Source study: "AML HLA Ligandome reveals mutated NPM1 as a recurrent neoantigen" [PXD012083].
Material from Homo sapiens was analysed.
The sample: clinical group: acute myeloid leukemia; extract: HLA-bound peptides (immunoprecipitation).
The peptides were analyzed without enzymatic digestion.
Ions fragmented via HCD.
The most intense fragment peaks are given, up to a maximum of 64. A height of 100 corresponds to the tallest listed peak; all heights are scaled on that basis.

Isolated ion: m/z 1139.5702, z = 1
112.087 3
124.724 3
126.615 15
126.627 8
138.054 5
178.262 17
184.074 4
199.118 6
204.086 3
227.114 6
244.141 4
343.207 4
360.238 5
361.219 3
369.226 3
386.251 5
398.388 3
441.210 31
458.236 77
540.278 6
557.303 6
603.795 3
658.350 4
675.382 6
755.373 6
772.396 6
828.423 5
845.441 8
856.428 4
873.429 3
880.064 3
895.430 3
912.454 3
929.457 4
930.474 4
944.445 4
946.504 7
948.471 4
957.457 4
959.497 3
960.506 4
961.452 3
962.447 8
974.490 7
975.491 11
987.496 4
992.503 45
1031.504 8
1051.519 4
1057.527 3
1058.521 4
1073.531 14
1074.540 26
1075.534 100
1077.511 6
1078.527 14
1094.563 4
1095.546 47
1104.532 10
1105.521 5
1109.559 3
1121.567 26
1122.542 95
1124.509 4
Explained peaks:
b2 +RS 244.141
b3 +V 343.207
b4 +D 458.236
b5 +V 557.303
b6 +T 658.350
b7 +N 772.396
b8 +T 873.429
b9 +T 974.490
b5-NH3 540.278
b7-NH3 755.373
b8-NH3 856.428
b9-NH3 957.457
a8 845.441
precursor-H2O 1121.567
precursor-NH3 1122.542
imm R-NH3 112.087
Candidates:
1) RSVDVTNTTF 99%
Chemical formula: C48H78N14O18
Calculated mass: 1138.5619 Da
Share of listed intensity explained: 35%
Cleavages seen: 8 of 9
Protein: Coatomer subunit epsilon (COPE, O14579)
Position in protein: 110-119
Species: Homo sapiens
Observed mass: 1138.563 Da
Stretches of unproven order: R1-S2